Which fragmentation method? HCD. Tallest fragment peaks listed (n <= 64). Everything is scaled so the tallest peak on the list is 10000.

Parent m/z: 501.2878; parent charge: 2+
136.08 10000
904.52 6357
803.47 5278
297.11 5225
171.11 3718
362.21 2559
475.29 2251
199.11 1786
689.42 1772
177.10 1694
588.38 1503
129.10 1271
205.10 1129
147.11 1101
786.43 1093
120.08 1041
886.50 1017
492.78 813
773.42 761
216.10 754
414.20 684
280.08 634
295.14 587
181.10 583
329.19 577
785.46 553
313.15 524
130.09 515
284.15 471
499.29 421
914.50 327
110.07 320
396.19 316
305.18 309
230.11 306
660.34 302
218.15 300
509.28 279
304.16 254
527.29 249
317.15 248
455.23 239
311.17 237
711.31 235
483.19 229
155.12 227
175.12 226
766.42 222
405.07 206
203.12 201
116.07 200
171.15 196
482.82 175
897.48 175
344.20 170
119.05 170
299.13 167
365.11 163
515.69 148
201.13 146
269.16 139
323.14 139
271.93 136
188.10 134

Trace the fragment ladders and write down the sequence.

The precursor appears at m/z 501.2878 with charge 2+; its neutral mass is 1000.561 Da.

Take water plus a proton (19.018) as the start and read the y series from the C-terminus:
y1 147.11: +128.09 = K
y2 218.15: +71.04 = A
y3 305.18: +87.03 = S
y4 362.21: +57.03 = G
y5 475.29: +113.08 = L/I
y6 588.38: +113.09 = L/I
y7 689.42: +101.04 = T
y8 803.47: +114.05 = N
y9 904.52: +101.05 = T
Delta (MH+ - last y): 97.05 = P

b series (read from the N-terminus; start 1.007, a proton):
b2 199.11: +198.10 = maybe P + T; order not shown
b3 313.15: +114.04 = N
b4 414.20: +101.05 = T
b5 527.29: +113.09 = L/I

The spectrum matches PTNTLLGSAK, whose calculated mass is 1000.555 Da. These steps cannot tell L from I.

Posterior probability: 0.99
What each peak is: 129.10 -> y1-H2O; 130.09 -> y1-NH3; 147.11 -> y1; 171.11 -> a2; 181.10 -> b2-H2O; 188.10 -> TN-CO internal; 199.11 -> b2; 201.13 -> y2-NH3; 216.10 -> TN internal; 218.15 -> y2; 295.14 -> b3-H2O; 299.13 -> TNT-H2O internal; 305.18 -> y3; 313.15 -> b3; 317.15 -> TNT internal; 344.20 -> y4-H2O; 362.21 -> y4; 396.19 -> b4-H2O; 414.20 -> b4; 475.29 -> y5; 492.78 -> precursor-NH3++; 499.29 -> a5; 509.28 -> b5-H2O; 527.29 -> b5; 588.38 -> y6; 689.42 -> y7; 766.42 -> b8-H2O; 785.46 -> y8-H2O; 786.43 -> y8-NH3; 803.47 -> y8; 886.50 -> y9-H2O; 904.52 -> y9